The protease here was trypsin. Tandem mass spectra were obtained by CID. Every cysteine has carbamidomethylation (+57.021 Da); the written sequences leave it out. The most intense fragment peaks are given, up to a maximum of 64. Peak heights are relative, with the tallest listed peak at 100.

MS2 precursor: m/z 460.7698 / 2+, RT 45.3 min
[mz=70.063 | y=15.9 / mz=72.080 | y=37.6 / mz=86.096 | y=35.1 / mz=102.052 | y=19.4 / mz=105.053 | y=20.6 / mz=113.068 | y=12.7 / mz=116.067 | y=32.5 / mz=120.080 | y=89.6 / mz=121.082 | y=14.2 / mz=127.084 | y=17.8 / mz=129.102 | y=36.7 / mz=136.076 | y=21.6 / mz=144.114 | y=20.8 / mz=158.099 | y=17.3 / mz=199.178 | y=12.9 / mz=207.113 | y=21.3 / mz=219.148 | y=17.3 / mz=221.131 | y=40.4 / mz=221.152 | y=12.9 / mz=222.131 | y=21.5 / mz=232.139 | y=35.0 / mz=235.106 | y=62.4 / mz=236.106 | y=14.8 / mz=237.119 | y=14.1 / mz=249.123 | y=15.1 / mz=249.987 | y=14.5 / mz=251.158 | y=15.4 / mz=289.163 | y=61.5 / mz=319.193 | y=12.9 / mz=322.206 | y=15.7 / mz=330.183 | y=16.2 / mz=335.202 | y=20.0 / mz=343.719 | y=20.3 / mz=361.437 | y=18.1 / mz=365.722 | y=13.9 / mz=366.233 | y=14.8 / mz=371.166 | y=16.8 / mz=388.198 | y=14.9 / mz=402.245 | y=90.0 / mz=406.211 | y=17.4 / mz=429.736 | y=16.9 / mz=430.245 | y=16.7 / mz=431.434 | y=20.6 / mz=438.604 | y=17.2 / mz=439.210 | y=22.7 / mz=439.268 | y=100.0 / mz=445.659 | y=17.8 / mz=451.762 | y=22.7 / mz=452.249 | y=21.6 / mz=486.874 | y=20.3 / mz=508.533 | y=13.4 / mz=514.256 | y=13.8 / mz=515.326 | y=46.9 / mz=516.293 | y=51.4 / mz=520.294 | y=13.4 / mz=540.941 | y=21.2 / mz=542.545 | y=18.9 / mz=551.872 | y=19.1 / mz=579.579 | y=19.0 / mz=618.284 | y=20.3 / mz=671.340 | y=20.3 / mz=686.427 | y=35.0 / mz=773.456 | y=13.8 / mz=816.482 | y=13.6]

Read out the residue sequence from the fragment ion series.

Precursor at m/z 460.7698 and 2+, hence neutral mass 919.525 Da.

y series (read from the C-terminus; start 19.018, water plus a proton):
y2 232.139: +213.121 = a gap (could be G + R, or N + V, in either order)
y3 289.163: +57.024 = G
y4 402.245: +113.082 = L/I
y5 515.326: +113.081 = L/I
y6 686.427: +171.101 = K(+43.01)
y7 773.456: +87.029 = S
The whole peptide (MH+) lies 147.08 above the last y ion, matching F

Start at 1.007 (a proton) and follow the b series from the N-terminus:
b2 235.106: +234.099 = a gap (could be A + Y, or F + S, or H + P, in either order)
b3 406.211: +171.105 = K(+43.01)

These steps get as far as FSK(carb)LLG[213.121 Da], leaving the gaps open. Each L may be isoleucine.

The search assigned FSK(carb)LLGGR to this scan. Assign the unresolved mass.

- GR: calculated 213.123, observed 213.121
Peptide mass: 919.524 Da (calculated).

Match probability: 90%
Assignments:
imm. L/I	86.10
imm. F	120.08
imm. F 13C	121.08
a2	207.11
y2	232.14
b2	235.11
y3	289.16
y6-NH3++	335.20
y6++	343.72
b3-H2O	388.20
y4	402.25
b3	406.21
prec-H2O++	451.76
prec-NH3++	452.25
y5	515.33
y6	686.43
y7	773.46